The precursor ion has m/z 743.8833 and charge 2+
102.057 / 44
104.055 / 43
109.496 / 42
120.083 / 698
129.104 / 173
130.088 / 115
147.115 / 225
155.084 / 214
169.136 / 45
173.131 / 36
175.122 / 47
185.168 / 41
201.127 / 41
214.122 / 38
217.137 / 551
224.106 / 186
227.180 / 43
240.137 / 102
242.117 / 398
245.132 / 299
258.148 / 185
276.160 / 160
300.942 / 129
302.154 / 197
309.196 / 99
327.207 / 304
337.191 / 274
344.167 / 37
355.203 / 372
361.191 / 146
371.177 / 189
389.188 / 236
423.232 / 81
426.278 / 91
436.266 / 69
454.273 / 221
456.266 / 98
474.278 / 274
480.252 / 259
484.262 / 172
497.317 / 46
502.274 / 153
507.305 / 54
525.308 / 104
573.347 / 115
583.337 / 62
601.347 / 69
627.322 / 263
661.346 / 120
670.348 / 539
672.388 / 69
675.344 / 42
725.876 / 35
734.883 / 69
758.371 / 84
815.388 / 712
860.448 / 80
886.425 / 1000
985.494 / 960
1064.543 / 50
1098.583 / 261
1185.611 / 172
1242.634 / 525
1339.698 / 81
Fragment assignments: 147.12: y1 +K, 276.16: y2 +E, 423.23: y3 +F, 480.25: y4 +G, 627.32: y5 +F, 758.37: y6 +M, 815.39: y7 +G, 886.43: y8 +A, 985.49: y9 +V, 1098.58: y10 +I, 1185.61: y11 +S, 1242.63: y12 +G, 1339.70: y13 +P, 670.35: y13^2+, 245.13: b2 +FP, 302.15: b3 +G, 389.19: b4 +S, 502.27: b5 +I, 601.35: b6 +V, 672.39: b7 +A, 860.45: b9 +GM, 1064.54: b11 +FG, 129.10: y1-18, 130.09: y1-17, 258.15: y2-18, 661.35: y13-18^2+, 371.18: b4-18, 484.26: b5-18, 583.34: b6-18, 217.14: a2, 361.19: a4, 474.28: a5, 573.35: a6, 734.88: prec-18^2+, 155.08: internal PG, 173.13: internal SI-28, 201.13: internal SI, 224.11: internal PGS-18, 242.12: internal PGS, 355.20: internal PGSI, 454.27: internal PGSIV, 525.31: internal PGSIVA, 102.06: E immonium, 104.06: M immonium, 120.08: F immonium
Top hit: FPGSIVAGMFGFEK
Confidence: near certain, 99%
Molecular formula: C71H103N15O18S; Theoretical neutral mass: 1485.7326 Da; Intensity explained: 87%; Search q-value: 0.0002; Source protein: LemA family protein (lemA, A0A1D2KQS5); Order not fixed by the main ion series: none

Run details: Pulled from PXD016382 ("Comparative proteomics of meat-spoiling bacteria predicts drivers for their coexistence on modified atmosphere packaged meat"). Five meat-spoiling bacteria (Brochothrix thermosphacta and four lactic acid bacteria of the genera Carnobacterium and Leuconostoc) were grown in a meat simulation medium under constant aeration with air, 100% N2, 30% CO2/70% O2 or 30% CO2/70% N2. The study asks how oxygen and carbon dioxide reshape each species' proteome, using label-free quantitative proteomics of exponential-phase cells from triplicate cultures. Conditions of this sample: material: bacterial cells; medium: meat simulation medium; time: exponential growth phase. Proteins were digested with trypsin. Fragmentation: HCD; instrument: Q Exactive HF-X.